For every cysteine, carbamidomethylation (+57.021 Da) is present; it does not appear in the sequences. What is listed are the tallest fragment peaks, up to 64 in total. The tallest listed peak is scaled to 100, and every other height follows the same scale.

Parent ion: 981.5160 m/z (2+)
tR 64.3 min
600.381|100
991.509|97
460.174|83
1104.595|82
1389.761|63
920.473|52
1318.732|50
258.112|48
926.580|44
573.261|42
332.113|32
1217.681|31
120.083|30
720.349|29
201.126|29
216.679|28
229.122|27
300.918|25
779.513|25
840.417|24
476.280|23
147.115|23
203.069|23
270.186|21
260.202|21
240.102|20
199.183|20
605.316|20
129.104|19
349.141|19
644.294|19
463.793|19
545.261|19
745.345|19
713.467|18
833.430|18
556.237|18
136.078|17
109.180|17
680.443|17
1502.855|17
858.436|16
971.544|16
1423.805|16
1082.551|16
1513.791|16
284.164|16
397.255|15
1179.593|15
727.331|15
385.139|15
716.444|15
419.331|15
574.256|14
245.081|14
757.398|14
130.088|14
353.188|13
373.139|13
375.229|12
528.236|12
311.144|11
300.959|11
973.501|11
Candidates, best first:
1. SDEQIATLLASLDETDLK	firm, 99%
Modified residues: none
Elemental formula: C83H140N20O34
Calculated mass: 1960.9841 Da
Precursor error: +17.0 ppm
Matched intensity: 62%
Backbone bonds with an ion: 16 of 17
Measured neutral mass: 1961.017 Da
Labelled peaks:
129.104 y1-H2O+
130.088 y1-NH3+
147.115 y1+
201.126 internal SL
203.069 b2+
229.122 internal LD
240.102 internal EQ-H2O
245.081 internal DE
258.112 internal EQ
260.202 y2+
332.113 b3+
373.139 internal DEQ
375.229 y3+
460.174 b4+
476.280 y4+
545.261 a5+
556.237 b5-NH3+
573.261 b5+
605.316 y5+
644.294 b6+
720.349 y6+
727.331 b7-H2O+
745.345 b7+
833.430 y7+
840.417 b8-H2O+
858.436 b8+
920.473 y8+
973.501 y9-H2O+
991.509 y9+
1104.595 y10+
1217.681 y11+
1318.732 y12+
1389.761 y13+
1502.855 y14+

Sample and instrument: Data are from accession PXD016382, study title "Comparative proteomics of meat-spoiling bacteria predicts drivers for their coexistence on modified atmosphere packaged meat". Sample conditions: material: bacterial cells; medium: meat simulation medium; time: exponential growth phase. Proteins were proteolysed with trypsin. MS instrument: Q Exactive HF-X | fragmentation: HCD.